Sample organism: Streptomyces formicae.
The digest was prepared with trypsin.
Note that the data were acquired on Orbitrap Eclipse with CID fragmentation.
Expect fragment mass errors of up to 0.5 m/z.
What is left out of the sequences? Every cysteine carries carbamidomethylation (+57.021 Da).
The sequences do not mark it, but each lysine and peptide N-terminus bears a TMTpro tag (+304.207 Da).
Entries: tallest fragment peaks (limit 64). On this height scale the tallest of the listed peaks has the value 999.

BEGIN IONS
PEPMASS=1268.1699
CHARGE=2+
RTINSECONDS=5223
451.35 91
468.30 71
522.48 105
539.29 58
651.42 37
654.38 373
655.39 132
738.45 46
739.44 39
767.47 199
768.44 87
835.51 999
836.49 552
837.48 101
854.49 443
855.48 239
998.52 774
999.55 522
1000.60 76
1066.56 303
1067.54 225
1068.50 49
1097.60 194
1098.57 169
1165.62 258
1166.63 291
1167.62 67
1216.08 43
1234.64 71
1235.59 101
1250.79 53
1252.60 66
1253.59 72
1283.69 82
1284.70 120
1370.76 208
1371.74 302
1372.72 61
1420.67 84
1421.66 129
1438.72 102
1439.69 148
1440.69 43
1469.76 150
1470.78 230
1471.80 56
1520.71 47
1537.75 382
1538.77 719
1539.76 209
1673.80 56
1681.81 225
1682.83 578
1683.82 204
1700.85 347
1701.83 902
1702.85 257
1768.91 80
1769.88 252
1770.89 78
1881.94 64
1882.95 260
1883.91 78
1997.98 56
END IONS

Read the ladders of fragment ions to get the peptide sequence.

Precursor at m/z 1268.1699 and 2+, hence neutral mass 2534.325 Da.

From the C-terminus, the y series, with water plus one proton (19.018) as its origin:
y1 451.35: +432.33 = K(+304.21)
y2 522.48: +71.13 = A
y3 651.42: +128.94 = E
y4 738.45: +87.03 = S
y5 835.51: +97.06 = P
y6 998.52: +163.01 = Y
y7 1097.60: +99.08 = V
y8 1283.69: +186.09 = W
y9 1370.76: +87.07 = S
y10 1469.76: +99.00 = V
y12 1681.81: +212.05 = a gap that may be D + P, or L/I + V (this step gives no order)
y13 1768.91: +87.10 = S
y14 1881.94: +113.03 = L/I
MH+ - last y ion: 653.39 = a gap that may be W + Y, after taking off the terminal +304.21 (this step gives no order)

Reading the b ions from the N-terminus, with a proton (1.007) as the start:
b1 468.30: +467.29 = Y with the terminal +304.21
b2 539.29: +70.99 = A
b3 654.38: +115.09 = D
b4 767.47: +113.09 = L/I
b5 854.49: +87.02 = S
b7 1066.56: +212.07 = a gap that may be D + P, or L/I + V (this step gives no order)
b8 1165.62: +99.06 = V
b9 1252.60: +86.98 = S
b10 1438.72: +186.12 = W
b11 1537.75: +99.03 = V
b12 1700.85: +163.10 = Y

The steps fix YADLS(212.07 Da)VSWVYPSEAK, where a mass stands for residues that they leave open. Any L could be I.

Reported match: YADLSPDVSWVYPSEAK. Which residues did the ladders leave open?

- PD: calculated 212.080, observed 212.07
The peptide's calculated mass is 2534.319 Da.

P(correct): 0.99
Assignments: [(451.35, "y1"), (468.30, "b1"), (522.48, "y2"), (539.29, "b2"), (651.42, "y3"), (654.38, "b3"), (655.39, "b3 iso1"), (738.45, "y4"), (767.47, "b4"), (768.44, "b4 iso1"), (835.51, "y5"), (836.49, "y5 iso1"), (854.49, "b5"), (855.48, "b5 iso1"), (998.52, "y6"), (999.55, "y6 iso1"), (1066.56, "b7"), (1067.54, "b7 iso1"), (1097.60, "y7"), (1098.57, "y7 iso1"), (1165.62, "b8"), (1234.64, "b9-H2O"), (1235.59, "b9-NH3"), (1252.60, "b9"), (1283.69, "y8"), (1370.76, "y9"), (1420.67, "b10-H2O"), (1421.66, "b10-NH3"), (1438.72, "b10"), (1469.76, "y10"), (1520.71, "b11-NH3"), (1537.75, "b11"), (1681.81, "y12"), (1682.83, "b12-H2O"), (1683.82, "b12-H2O iso1"), (1700.85, "b12"), (1768.91, "y13"), (1769.88, "a13"), (1881.94, "y14")]